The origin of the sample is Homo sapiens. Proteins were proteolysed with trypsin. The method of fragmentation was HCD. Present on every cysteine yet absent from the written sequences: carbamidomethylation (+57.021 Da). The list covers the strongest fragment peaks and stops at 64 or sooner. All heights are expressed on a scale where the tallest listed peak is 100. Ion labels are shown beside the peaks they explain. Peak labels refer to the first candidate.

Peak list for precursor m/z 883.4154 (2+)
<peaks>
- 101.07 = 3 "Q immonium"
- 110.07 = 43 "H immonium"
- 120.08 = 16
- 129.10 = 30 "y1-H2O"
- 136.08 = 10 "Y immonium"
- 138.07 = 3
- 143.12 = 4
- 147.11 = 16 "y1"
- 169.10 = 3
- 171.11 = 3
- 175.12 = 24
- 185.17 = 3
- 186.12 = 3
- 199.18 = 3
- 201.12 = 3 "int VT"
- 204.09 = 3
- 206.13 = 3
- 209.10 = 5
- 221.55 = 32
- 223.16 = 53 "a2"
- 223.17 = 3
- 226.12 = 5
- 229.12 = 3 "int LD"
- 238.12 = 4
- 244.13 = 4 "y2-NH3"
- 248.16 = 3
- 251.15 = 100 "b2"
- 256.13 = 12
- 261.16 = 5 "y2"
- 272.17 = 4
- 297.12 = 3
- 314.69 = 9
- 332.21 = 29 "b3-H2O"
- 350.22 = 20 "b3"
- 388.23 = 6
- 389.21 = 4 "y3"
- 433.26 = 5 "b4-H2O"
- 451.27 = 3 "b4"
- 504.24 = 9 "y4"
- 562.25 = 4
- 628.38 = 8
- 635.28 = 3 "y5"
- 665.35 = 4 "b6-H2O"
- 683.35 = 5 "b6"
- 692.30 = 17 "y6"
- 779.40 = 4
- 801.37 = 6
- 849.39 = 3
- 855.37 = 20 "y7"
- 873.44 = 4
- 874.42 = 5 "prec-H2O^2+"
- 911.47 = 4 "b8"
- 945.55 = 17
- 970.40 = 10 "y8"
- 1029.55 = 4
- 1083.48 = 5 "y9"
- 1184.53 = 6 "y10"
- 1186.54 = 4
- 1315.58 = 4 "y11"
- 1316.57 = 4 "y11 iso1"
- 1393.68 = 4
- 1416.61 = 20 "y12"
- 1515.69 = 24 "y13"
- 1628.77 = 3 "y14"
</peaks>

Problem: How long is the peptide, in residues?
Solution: It contains 15 residues.

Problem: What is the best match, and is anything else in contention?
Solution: HLVTMTLDYGMDQNK
ID confidence: near certain, 99%

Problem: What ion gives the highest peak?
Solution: The ion at m/z 251.15 is b2, corresponding to the first 2 residues (HL), charge 1+.

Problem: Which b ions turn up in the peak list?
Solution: b2, b3, b4, b6 and b8.